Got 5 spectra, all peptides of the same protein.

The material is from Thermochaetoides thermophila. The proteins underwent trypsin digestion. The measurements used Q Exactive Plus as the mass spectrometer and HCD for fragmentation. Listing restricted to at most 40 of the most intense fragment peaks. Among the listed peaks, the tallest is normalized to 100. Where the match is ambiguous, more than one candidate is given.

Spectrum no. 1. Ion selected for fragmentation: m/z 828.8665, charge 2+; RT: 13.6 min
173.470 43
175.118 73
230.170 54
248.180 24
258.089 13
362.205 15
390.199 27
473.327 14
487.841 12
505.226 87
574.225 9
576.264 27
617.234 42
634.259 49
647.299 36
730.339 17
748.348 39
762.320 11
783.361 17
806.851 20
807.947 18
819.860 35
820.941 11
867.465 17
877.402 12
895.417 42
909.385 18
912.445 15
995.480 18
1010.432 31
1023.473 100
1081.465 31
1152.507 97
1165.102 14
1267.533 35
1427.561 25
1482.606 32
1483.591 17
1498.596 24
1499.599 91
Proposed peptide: (tmt)-C(cam)DAATFQPC(cam)SDR - almost certain, 99%
Peaks accounted for: 175.118 y1 | 634.259 y5 | 762.320 y6 | 909.385 y7 | 1010.432 y8 | 1081.465 y9 | 1152.507 y10 | 1267.533 y11 | 390.199 b1 | 505.226 b2 | 576.264 b3 | 647.299 b4 | 748.348 b5 | 895.417 b6 | 1023.473 b7 | 1482.606 b11 | 617.234 y5-17 | 730.339 b5-18 | 877.402 b6-18 | 362.205 a1 | 995.480 a7 | 819.860 precursor-18(2+) | 258.089 PC(cam) internal | 230.170 whole tag

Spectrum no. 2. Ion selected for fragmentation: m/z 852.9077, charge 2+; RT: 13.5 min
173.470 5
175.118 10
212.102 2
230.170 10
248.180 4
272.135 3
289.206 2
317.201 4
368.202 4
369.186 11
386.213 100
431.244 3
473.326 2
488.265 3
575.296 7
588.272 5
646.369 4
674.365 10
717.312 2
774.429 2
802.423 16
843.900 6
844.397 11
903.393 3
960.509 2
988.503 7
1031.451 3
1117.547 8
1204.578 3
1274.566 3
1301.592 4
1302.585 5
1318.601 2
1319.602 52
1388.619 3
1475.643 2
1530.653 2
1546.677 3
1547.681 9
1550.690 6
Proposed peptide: (tmt)-SNGSVQWESDPNR - almost certain, 99%
Peaks accounted for: 175.118 y1 | 386.213 y3 | 588.272 y5 | 717.312 y6 | 903.393 y7 | 1031.451 y8 | 1274.566 y11 | 1388.619 y12 | 317.201 b1 | 431.244 b2 | 488.265 b3 | 575.296 b4 | 674.365 b5 | 802.423 b6 | 988.503 b7 | 1117.547 b8 | 1204.578 b9 | 1319.602 b10 | 272.135 y2-17 | 368.202 y3-18 | 369.186 y3-17 | 1301.592 b10-18 | 1302.585 b10-17 | 289.206 a1 | 646.369 a5 | 774.429 a6 | 960.509 a7 | 843.900 precursor-18(2+) | 844.397 precursor-17(2+) | 212.102 PN internal | 230.170 whole tag

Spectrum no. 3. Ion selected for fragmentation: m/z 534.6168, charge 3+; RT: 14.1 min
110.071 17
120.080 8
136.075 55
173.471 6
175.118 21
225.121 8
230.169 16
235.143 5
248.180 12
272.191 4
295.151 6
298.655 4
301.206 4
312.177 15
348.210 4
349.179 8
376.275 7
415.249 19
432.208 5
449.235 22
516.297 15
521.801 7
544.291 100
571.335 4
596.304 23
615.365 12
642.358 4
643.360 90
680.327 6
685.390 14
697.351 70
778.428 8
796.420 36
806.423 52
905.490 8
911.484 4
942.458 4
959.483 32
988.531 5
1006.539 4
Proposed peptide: (tmt)-ANEVYVTFHHR - almost certain, 99%
Peaks accounted for: 175.118 y1 | 312.177 y2 | 449.235 y3 | 225.121 y3(2+) | 596.304 y4 | 298.655 y4(2+) | 697.351 y5 | 349.179 y5(2+) | 796.420 y6 | 959.483 y7 | 301.206 b1 | 415.249 b2 | 544.291 b3 | 643.360 b4 | 806.423 b5 | 905.490 b6 | 1006.539 b7 | 295.151 y2-17 | 432.208 y3-17 | 680.327 y5-17 | 942.458 y7-17 | 988.531 b7-18 | 516.297 a3 | 615.365 a4 | 778.428 a5 | 110.071 Imm-H | 120.080 Imm-F | 136.075 Imm-Y | 230.169 whole tag

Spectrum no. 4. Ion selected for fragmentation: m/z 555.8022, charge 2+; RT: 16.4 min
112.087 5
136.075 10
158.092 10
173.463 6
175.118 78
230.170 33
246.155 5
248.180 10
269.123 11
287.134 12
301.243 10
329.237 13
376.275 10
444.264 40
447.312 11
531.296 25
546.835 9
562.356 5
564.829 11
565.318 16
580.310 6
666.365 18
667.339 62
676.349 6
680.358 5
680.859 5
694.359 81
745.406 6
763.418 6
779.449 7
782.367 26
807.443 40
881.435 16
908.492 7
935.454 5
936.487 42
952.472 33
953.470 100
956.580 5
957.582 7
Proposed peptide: (tmt)-VDSYIER - almost certain, 99%
Peaks accounted for: 175.118 y1 | 580.310 y4 | 667.339 y5 | 782.367 y6 | 329.237 b1 | 444.264 b2 | 531.296 b3 | 694.359 b4 | 807.443 b5 | 936.487 b6 | 158.092 y1-17 | 287.134 y2-17 | 676.349 b4-18 | 301.243 a1 | 666.365 a4 | 779.449 a5 | 908.492 a6 | 112.087 Imm-R-17 | 136.075 Imm-Y | 230.170 whole tag

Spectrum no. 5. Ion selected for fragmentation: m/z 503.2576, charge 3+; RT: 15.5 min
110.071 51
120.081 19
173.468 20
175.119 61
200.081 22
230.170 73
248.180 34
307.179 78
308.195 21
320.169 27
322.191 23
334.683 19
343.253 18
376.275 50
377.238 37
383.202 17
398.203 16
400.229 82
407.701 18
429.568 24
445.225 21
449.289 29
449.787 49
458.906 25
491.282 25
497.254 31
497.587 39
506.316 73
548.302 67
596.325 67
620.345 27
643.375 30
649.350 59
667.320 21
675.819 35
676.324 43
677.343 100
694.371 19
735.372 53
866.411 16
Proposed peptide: (tmt)-FNGEW(diox)GRPQR - highly likely, 90%
Peaks accounted for: 175.119 y1 | 400.229 y3 | 307.179 y5(2+) | 377.238 b1 | 491.282 b2 | 548.302 b3 | 677.343 b4 | 667.320 b9(2+) | 383.202 y3-17 | 596.325 y5-17 | 407.701 y6-17(2+) | 649.350 a4 | 497.254 precursor-18(3+) | 120.081 Imm-F | 230.170 whole tag | 497.587 precursor-18(3+) isotope

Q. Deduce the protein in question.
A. Glucoamylase (CTHT_0002240, G0RZA2, Chaetomium thermophilum).

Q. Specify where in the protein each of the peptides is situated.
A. VDSYIER (68-74), FNGEWGRPQR (183-192), CDAATFQPCSDR (333-344), ANEVYVTFHHR (562-572), SNGSVQWESDPNR (635-647).

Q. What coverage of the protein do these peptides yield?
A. 8% coverage, from 53 of 667 residues.